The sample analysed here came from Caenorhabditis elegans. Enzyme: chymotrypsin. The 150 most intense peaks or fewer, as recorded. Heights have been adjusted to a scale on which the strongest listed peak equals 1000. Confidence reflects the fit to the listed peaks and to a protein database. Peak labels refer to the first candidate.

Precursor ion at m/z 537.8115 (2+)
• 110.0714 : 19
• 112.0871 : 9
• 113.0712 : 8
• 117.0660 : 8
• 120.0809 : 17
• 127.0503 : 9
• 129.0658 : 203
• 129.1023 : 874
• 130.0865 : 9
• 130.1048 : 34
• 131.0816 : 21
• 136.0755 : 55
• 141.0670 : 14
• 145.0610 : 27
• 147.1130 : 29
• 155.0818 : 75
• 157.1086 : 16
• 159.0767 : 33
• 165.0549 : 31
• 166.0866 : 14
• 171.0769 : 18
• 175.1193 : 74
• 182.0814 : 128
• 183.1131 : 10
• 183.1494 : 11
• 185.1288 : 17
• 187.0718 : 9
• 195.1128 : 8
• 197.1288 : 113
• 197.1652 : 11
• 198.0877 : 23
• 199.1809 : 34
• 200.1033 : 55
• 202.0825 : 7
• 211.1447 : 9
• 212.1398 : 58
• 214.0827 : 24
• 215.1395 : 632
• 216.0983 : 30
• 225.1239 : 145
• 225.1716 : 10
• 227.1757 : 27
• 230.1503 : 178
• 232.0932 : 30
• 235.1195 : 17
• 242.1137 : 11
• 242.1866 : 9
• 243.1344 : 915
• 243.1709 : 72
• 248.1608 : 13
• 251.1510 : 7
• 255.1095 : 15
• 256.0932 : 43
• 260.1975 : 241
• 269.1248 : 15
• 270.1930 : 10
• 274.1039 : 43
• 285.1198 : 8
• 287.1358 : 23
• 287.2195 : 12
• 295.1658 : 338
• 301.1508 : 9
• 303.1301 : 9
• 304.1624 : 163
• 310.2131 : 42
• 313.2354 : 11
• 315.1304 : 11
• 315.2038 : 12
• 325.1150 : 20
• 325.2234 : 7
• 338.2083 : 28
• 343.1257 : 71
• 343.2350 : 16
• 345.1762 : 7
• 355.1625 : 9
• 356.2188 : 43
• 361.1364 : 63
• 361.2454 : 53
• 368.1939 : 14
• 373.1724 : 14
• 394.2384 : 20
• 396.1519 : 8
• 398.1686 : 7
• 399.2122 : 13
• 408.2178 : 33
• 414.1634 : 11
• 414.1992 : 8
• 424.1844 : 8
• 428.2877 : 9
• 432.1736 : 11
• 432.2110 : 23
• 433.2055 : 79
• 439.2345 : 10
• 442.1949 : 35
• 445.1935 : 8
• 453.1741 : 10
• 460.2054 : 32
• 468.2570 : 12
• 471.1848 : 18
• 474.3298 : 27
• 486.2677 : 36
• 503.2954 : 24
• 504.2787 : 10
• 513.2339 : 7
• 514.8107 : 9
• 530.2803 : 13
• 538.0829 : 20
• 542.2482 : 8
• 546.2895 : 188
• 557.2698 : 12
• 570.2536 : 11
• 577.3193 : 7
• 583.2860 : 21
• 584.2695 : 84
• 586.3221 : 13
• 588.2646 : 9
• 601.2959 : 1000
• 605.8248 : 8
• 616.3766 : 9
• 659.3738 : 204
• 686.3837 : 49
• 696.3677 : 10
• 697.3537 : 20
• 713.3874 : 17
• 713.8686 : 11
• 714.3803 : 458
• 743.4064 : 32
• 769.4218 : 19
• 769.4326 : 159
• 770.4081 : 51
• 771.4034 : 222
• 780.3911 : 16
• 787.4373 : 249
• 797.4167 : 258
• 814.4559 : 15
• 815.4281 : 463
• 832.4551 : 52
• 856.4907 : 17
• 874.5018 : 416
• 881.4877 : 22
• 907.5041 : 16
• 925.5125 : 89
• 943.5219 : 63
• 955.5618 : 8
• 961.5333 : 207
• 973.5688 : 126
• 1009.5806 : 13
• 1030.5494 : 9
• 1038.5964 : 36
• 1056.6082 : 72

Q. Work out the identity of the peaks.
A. y2 at 260.1975 | y3 at 361.2454 | y4 at 474.3298 | b2 at 270.1930 | b4 at 486.2677 | b5 at 601.2959 | b5²⁺ at 301.1508 | b6 at 714.3803 | b7 at 815.4281 | b7²⁺ at 408.2178 | b8 at 943.5219 | y2-H2O at 242.1866 | y2-NH3 at 243.1709 | y3-H2O at 343.2350 | b3-NH3 at 368.1939 | b4-H2O at 468.2570 | b5-H2O at 583.2860 | b5-NH3 at 584.2695 | b6-H2O at 696.3677 | b6-NH3 at 697.3537 | b7-H2O at 797.4167 | b7-H2O²⁺ at 399.2122 | b8-H2O at 925.5125 | a6 at 686.3837 | a7 at 787.4373 | LDTD internal at 445.1935 | immonium R-NH3 at 112.0871

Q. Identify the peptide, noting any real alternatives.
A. RLDTDLTKL
Posterior probability: 0.99

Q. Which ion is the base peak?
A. m/z 601.2959: b5, the first 5 residues (RLDTD), charge 1+.